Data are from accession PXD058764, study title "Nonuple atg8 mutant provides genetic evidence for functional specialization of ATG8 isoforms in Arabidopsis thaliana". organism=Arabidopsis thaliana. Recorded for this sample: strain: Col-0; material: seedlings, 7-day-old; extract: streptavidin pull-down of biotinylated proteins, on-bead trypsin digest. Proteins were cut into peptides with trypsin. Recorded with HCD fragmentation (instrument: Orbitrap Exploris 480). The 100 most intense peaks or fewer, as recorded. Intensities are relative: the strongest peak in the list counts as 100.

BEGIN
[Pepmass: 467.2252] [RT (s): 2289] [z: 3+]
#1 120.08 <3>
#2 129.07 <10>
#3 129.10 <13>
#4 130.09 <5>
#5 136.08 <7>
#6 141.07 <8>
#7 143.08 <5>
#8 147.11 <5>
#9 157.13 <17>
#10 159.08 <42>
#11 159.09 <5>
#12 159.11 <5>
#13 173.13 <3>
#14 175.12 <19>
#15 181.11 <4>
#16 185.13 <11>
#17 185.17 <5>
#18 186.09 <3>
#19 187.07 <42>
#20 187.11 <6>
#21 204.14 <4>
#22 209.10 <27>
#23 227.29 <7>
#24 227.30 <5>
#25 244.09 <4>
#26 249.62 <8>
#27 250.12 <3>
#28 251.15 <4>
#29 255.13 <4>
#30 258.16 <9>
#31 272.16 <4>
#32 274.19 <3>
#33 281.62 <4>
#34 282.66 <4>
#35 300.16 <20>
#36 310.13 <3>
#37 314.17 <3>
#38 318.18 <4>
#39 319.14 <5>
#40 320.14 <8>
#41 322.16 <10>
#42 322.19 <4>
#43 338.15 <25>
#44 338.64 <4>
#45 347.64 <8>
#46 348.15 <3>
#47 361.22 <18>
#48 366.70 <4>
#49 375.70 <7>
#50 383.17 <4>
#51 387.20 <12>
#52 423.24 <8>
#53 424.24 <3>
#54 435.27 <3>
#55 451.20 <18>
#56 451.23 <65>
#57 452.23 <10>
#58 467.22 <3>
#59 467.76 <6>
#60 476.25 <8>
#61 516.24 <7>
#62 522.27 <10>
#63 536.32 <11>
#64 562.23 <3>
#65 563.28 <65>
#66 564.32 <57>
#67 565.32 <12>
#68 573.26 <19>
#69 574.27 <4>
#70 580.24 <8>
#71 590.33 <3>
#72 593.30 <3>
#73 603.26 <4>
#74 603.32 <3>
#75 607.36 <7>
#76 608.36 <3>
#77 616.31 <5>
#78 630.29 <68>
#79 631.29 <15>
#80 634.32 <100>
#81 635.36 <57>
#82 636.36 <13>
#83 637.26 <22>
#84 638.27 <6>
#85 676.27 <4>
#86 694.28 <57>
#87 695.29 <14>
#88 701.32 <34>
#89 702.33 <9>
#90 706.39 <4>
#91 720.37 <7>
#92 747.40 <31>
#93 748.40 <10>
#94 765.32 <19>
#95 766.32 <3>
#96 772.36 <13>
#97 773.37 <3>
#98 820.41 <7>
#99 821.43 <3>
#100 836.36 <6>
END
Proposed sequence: HAELLAAGGEEM[Oxidation]R (prob. 99%)
Mods: oxidation on M12; Molecular formula: C57H94N18O21S; Theoretical neutral mass: 1398.6562 Da; Precursor mass error: -1.7 ppm; Measured neutral mass: 1398.654 Da
Assignments: {"175.12": "y(1) +R", "322.16": "y(2) +M[Oxidation]", "451.20": "y(3) +E", "580.24": "y(4) +E", "637.26": "y(5) +G", "319.14": "y(5)++", "694.28": "y(6) +G", "347.64": "y(6)++", "765.32": "y(7) +A", "383.17": "y(7)++", "836.36": "y(8) +A", "209.10": "b(2) +HA", "338.15": "b(3) +E", "451.23": "b(4) +L", "564.32": "b(5) +L", "282.66": "b(5)++", "635.36": "b(6) +A", "318.18": "b(6)++", "706.39": "b(7) +A", "258.16": "y(2)-CH4SO", "387.20": "y(3)-CH4SO", "516.24": "y(4)-CH4SO", "562.23": "y(4)-H2O", "281.62": "y(4)-H2O++", "573.26": "y(5)-CH4SO", "310.13": "y(5)-H2O++", "630.29": "y(6)-CH4SO", "676.27": "y(6)-H2O", "338.64": "y(6)-H2O++", "701.32": "y(7)-CH4SO", "772.36": "y(8)-CH4SO", "320.14": "b(3)-H2O", "181.11": "a(2)", "423.24": "a(4)", "536.32": "a(5)", "607.36": "a(6)", "467.22": "precursor+++", "186.09": "int AGG", "244.09": "int GGE", "314.17": "int AEL", "348.15": "y(6)++ 13C", "424.24": "a(4) 13C", "452.23": "b(4) 13C", "565.32": "b(5) 13C", "574.27": "y(5)-CH4SO 13C", "608.36": "a(6) 13C", "631.29": "y(6)-CH4SO 13C", "638.27": "y(5) 13C", "695.29": "y(6) 13C", "702.33": "y(7)-CH4SO 13C", "766.32": "y(7) 13C", "773.37": "y(8)-CH4SO 13C"}